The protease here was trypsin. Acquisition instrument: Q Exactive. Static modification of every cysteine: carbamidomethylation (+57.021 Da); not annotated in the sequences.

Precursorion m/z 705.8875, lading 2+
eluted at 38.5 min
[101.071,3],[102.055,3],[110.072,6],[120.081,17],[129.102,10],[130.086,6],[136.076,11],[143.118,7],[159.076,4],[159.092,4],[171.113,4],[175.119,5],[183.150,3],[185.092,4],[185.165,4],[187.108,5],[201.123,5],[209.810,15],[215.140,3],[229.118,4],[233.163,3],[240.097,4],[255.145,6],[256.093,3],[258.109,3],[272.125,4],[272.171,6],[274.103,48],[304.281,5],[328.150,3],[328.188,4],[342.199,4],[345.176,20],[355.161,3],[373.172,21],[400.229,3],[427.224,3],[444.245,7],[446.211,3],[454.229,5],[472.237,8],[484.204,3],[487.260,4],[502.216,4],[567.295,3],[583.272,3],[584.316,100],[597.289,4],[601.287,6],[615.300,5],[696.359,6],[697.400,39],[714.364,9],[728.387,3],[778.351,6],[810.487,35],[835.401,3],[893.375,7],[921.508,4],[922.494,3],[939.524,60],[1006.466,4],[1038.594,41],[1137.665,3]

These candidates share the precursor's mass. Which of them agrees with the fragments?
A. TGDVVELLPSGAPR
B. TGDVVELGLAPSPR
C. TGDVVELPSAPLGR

The answer is A, TGDVVELLPSGAPR. Matched b and y ions: 16 for A, 13 for B and 12 for C.

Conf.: 99%
Ions assigned: y1+ = 175.119, y2+ = 272.171, y4+ = 400.229, y5+ = 487.260, y6+ = 584.316, y7+ = 697.400, y8+ = 810.487, y9+ = 939.524, y10+ = 1038.594, y11+ = 1137.665, b2+ = 159.076, b3+ = 274.103, b4+ = 373.172, b5+ = 472.237, b6+ = 601.287, b7+ = 714.364, y2-NH3+ = 255.145, y9-H2O+ = 921.508, y9-NH3+ = 922.494, b3-H2O+ = 256.093, b4-H2O+ = 355.161, b5-H2O+ = 454.229, b6-H2O+ = 583.272, b7-H2O+ = 696.359, a4+ = 345.176, a5+ = 444.245, PS internal = 185.092, VE-CO internal = 201.123, VE internal = 229.118, GDV internal = 272.125, VVE internal = 328.188, VEL internal = 342.199, imm(E) = 102.055